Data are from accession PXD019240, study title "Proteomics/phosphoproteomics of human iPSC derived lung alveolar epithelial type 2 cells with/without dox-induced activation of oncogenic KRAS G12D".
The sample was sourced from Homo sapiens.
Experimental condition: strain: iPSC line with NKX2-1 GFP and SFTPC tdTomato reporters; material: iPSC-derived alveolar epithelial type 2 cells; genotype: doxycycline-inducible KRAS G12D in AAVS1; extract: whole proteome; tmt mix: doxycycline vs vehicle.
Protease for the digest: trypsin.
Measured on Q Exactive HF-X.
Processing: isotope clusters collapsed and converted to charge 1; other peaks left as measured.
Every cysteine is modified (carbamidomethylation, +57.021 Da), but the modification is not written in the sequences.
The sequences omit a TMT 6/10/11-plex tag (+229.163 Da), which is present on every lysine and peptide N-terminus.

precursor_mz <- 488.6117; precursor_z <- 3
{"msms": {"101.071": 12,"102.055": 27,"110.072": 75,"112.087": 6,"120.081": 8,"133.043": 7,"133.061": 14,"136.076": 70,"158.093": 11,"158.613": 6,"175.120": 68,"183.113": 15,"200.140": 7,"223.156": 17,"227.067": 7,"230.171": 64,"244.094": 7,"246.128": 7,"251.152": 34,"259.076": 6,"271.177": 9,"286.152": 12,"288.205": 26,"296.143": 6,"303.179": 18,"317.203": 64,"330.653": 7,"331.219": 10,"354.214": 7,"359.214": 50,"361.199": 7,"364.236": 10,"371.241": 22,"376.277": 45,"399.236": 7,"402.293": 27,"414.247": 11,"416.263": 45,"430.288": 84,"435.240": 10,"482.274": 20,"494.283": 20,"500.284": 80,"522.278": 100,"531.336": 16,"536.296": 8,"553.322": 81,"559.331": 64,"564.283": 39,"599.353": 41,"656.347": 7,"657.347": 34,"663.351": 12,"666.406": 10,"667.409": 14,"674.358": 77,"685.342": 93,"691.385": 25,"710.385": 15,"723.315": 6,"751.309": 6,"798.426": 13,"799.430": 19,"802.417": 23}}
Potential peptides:
* EYYLLHLQR - near certain
Calculated mass: 1462.8135 Da
Precursor mass error: -0.2 ppm
Cleavages seen: 8 of 8
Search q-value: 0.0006
Order not fixed by the main ion series: none
Fragment assignments: 101.071 = Q immonium, 102.055 = E immonium, 110.072 = H immonium, 112.087 = R-NH3 immonium, 136.076 = Y immonium, 158.093 = y_1-NH3, 175.120 = y_1, 223.156 = internal LH-CO, 230.171 = tag ion, 251.152 = internal LH, 286.152 = y_2-NH3, 303.179 = y_2, 331.219 = a_1, 359.214 = b_1, 364.236 = internal LLH, 399.236 = y_3-NH3, 416.263 = y_3, 494.283 = a_2, 522.278 = b_2, 536.296 = y_4-NH3, 553.322 = y_4, 657.347 = a_3, 666.406 = y_5, 685.342 = b_3, 798.426 = b_4